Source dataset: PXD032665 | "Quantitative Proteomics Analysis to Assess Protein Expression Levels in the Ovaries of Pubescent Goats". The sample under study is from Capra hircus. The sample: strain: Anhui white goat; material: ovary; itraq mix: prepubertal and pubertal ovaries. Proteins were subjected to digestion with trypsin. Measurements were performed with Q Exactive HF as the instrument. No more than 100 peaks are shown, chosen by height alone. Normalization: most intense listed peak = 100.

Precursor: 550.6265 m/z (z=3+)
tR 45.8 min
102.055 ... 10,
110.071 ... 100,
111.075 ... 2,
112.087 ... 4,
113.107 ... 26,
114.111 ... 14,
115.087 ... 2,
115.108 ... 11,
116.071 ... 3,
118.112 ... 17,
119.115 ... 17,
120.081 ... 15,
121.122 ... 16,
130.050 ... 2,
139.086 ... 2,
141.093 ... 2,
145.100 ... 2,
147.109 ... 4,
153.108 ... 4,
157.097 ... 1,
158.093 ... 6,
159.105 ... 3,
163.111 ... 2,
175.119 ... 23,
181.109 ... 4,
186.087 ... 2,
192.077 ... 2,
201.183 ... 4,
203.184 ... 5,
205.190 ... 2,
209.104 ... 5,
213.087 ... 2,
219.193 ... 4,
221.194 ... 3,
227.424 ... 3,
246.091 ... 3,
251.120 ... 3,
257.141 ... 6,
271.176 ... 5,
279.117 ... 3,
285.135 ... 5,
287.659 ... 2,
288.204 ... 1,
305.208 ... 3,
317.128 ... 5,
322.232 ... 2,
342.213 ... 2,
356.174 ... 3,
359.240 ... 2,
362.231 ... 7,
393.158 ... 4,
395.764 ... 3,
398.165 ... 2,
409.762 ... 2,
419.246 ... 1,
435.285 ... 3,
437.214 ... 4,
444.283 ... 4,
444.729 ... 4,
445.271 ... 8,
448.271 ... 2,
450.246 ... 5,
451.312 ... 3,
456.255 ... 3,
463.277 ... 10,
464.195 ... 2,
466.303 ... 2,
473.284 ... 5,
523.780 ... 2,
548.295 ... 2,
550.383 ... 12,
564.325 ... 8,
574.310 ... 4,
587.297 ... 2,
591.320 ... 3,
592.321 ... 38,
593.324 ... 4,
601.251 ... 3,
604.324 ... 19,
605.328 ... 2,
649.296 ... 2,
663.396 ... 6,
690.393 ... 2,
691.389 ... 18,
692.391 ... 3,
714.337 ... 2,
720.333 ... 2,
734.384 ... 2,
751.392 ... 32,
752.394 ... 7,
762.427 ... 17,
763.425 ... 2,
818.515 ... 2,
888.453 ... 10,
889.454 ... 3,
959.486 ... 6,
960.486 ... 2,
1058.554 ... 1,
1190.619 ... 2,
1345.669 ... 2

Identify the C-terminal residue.
Arginine (R)

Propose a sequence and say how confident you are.
(itraq8)-GTEVAHFMNALR - 0.99

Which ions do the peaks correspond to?
102.055: imm E, 110.071: imm H, 111.075: imm H+i, 112.087: imm R-17, 113.107: tag reporter, 114.111: tag reporter, 115.108: tag reporter, 118.112: tag reporter, 119.115: tag reporter, 121.122: tag reporter, 158.093: y1-17, 175.119: y1, 181.109: internal AH-28, 186.087: internal NA, 209.104: internal AH, 246.091: internal MN, 251.120: internal FM-28, 257.141: internal HF-28, 271.176: y2-17, 279.117: internal FM, 285.135: internal HF, 288.204: y2, 317.128: internal MNA, 342.213: y3-17, 356.174: internal AHF, 359.240: y3, 362.231: b1, 393.158: internal FMN, 435.285: a2, 437.214: internal EVAH, 444.729: y7^2, 445.271: b2-18, 450.246: b6^2, 456.255: y4-17, 463.277: b2, 464.195: internal FMNA, 473.284: y4, 523.780: b7^2, 564.325: a3, 574.310: b3-18, 587.297: y5-17, 592.321: b3, 593.324: b3+i, 604.324: y5, 605.328: y5+i, 663.396: a4, 691.389: b4, 692.391: b4+i, 751.392: y6, 752.394: y6+i, 762.427: b5, 763.425: b5+i, 888.453: y7, 889.454: y7+i, 959.486: y8, 960.486: y8+i, 1058.554: y9, 1345.669: b10-17

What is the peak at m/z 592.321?
You are looking at b3 at m/z 592.321, which corresponds to the first 3 residues (GTE), charge 1+.

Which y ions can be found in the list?
y1, y2, y3, y4, y5, y6, y7, y8 and y9.